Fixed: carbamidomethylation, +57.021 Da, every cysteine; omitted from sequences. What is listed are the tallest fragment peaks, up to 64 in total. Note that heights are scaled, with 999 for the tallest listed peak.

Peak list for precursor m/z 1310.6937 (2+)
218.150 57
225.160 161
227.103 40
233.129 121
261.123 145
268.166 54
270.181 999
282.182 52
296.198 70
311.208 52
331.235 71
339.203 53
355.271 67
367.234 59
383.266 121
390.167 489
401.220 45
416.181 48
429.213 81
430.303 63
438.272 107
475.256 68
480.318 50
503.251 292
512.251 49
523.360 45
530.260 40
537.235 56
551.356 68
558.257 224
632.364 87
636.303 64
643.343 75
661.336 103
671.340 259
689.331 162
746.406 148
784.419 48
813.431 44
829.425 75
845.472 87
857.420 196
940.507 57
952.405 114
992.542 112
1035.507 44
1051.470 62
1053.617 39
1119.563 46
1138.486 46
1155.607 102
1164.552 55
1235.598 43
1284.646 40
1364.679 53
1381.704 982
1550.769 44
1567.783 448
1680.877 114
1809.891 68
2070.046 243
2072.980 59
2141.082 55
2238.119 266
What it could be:
  GIVLPAPYEIWPEYFVNSDVLAK 0.99
PTMs: none
Mass error: +4.0 ppm
Bonds covered: 16 of 22
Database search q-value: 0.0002
Source protein: Arylphorin-like (LOC113516215, A0ABM3N0F0)
Taxon: Galleria mellonella
Neutral mass: 2619.373 Da
Order taken from the database: G1-V3, P7-E9, S18-D19, A22-K23
Fragment ions: y2 at 218.150, internal PE at 227.103, internal PY-CO at 233.129, internal PY at 261.123, b3 at 270.181, internal LPA at 282.182, y3 at 331.235, a4 at 355.271, b4 at 383.266, internal PYE at 390.167, internal VNSD at 416.181, internal EIW at 429.213, y4 at 430.303, b5 at 480.318, internal PYEI at 503.251, a6 at 523.360, internal PEYF at 537.235, b6 at 551.356, internal PAPYE at 558.257, y6 at 632.364, internal PEYFV at 636.303, internal PAPYEI at 671.340, internal PYEIW at 689.331, y7 at 746.406, y8 at 845.472, b9 at 940.507, y9 at 992.542, y17^2 at 1035.507, y19^2 at 1119.563, y10 at 1155.607, y11 at 1284.646, y12-NH3 at 1364.679, y12 at 1381.704, y13-NH3 at 1550.769, y13 at 1567.783, y14 at 1680.877, y17 at 2070.046, y18 at 2141.082, y19 at 2238.119

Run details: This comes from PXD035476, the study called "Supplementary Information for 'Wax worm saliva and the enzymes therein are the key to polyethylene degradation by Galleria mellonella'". Species: Galleria mellonella. Sample conditions: material: saliva; time: larva; medium: beeswax. enzyme=trypsin. The data come from Q Exactive HF.